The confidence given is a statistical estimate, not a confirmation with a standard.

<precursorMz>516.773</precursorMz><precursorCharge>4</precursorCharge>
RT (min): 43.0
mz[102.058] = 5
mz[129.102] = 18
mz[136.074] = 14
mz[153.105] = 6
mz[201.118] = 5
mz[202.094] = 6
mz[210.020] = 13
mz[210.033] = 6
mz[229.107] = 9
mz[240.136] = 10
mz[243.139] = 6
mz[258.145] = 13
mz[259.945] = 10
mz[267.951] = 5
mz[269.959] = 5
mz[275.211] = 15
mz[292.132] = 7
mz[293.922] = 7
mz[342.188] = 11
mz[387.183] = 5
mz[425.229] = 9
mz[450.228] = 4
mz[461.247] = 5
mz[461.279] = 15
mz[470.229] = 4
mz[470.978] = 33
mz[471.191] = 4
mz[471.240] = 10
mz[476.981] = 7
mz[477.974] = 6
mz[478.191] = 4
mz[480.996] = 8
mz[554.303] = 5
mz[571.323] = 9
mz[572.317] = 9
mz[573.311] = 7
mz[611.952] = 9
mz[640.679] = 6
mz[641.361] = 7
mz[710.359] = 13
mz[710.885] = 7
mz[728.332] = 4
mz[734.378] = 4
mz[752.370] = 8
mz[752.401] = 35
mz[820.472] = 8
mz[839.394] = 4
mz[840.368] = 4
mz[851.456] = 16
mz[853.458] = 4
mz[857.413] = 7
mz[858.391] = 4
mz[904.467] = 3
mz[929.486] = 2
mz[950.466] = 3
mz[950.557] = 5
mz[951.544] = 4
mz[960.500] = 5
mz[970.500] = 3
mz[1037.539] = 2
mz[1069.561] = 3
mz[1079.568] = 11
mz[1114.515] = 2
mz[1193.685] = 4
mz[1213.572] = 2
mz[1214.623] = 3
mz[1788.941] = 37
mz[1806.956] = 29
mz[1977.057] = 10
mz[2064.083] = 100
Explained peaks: 129.102 [y1-H2O+]; 136.074 [imm. Y]; 240.136 [b3-H2O+]; 258.145 [b3+]; 275.211 [y2+]; 342.188 [PMI internal]; 387.183 [b4+]; 461.279 [y4+]; 571.323 [y5-H2O+]; 572.317 [y5-NH3+]; 640.679 [y16+++]; 710.885 [y12++]; 734.378 [y6-H2O+]; 752.401 [y6+]; 851.456 [y7+]; 950.466 [b17-H2O++]; 960.500 [y16++]; 1079.568 [y9+]; 1788.941 [y15-H2O+]; 1806.956 [y15+]; 1977.057 [y17+]; 2064.083 [prec+]
Rank 1: SGIEEKPMIEVVYQGEKK (high, 99%)
Calculated monoisotopic mass: 2063.0609 Da; Intensity explained: 56%; Cleavages seen: 10 of 17; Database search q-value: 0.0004

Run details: The digesting enzyme was trypsin.